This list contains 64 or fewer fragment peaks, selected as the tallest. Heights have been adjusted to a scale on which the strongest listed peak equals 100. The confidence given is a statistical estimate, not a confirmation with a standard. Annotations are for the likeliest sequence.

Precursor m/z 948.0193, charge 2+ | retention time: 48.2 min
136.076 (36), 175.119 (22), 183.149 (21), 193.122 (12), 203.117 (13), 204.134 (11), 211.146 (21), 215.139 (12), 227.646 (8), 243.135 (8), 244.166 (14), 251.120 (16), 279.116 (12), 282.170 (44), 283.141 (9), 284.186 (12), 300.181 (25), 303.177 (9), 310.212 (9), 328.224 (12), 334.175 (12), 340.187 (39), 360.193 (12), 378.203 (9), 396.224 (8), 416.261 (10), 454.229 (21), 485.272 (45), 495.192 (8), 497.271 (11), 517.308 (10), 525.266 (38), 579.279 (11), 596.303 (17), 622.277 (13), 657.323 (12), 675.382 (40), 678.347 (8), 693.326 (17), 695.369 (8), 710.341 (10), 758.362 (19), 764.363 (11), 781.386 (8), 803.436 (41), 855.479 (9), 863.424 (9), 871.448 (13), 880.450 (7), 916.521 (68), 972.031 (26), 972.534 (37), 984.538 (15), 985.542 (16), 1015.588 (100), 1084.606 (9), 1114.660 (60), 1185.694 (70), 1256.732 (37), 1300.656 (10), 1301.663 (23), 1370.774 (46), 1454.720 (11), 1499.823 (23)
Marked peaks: 175.12 (y1 +R), 303.18 (y2 +Q), 416.26 (y3 +L), 517.31 (y4 +T), 675.38 (y6 +GT), 803.44 (y7 +Q), 916.52 (y8 +I), 1015.59 (y9 +V), 1114.66 (y10 +V), 1185.69 (y11 +A), 1256.73 (y12 +A), 1370.77 (y13 +N), 1499.82 (y14 +E), 855.48 (y16++ +PL), 283.14 (b4), 396.22 (b5 +L), 525.27 (b6 +E), 710.34 (b8 +NA), 781.39 (b9 +A), 880.45 (b10 +V), 622.28 (b7-NH3), 693.33 (b8-NH3), 764.36 (b9-NH3), 863.42 (b10-NH3), 497.27 (a6), 183.15 (internal PL-CO), 211.15 (internal PL), 215.14 (internal TL), 243.14 (internal LE), 340.19 (internal PLE), 454.23 (internal PLEN), 596.30 (internal PLENAA)
Proposed sequence: GGAPLENAAVVIQGTTLQR
Probability correct: 99%
Modified residues: none; Molecular formula: C81H139N25O27; Theoretical neutral mass: 1894.0272 Da; Precursor mass error: -1.7 ppm; Explained intensity: 61%; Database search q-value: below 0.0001; Species: Myxococcus xanthus; Order not fixed by the main ion series: G1-A3, G14-T15

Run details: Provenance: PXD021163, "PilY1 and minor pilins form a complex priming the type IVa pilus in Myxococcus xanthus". The sample was prepared from Myxococcus xanthus DK 1622. Experimental condition: strain: DK1622 derivative. Protease for the digest: trypsin. Note that the instrument was Q Exactive.